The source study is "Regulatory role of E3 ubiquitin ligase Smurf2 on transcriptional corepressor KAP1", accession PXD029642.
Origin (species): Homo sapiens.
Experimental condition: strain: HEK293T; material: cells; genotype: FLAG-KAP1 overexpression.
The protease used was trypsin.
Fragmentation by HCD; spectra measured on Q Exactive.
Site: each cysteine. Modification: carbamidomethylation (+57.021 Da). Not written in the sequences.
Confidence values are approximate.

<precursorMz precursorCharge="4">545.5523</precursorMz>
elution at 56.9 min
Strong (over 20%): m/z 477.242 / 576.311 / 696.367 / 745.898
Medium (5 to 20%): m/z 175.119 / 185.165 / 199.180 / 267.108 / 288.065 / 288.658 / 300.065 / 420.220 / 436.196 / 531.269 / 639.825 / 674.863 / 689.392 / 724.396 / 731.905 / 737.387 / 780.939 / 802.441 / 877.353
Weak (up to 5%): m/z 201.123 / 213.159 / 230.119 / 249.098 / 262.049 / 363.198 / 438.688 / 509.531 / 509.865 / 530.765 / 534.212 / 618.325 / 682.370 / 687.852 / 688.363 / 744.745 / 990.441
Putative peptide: DAK(carb)LDKAQIHDLVLVGGSTR (20%); or (carb)-DAKLDKAQIHDLVLVGGSTR (10%); or DAKLDK(carb)AQIHDLVLVGGSTR (10%)
Localization is not certain.
Measured neutral mass: 2178.180 Da
Assigned peaks, assuming the first: y5 at 477.242 | y6 at 576.311 | b13 2+ at 745.898 | b12 2+ at 696.367 | y4 at 420.220 | b11 2+ at 639.825 | y14-H2O 2+ at 724.396 | b14 2+ at 802.441 | y7 at 689.392 | b13-NH3 2+ at 737.387 | y1 at 175.119 | internal LV-CO at 185.165 | y6 2+ at 288.658 | y5-H2O 2+ at 230.119 | y3 at 363.198 | b12-NH3 2+ at 687.852 | internal LV at 213.159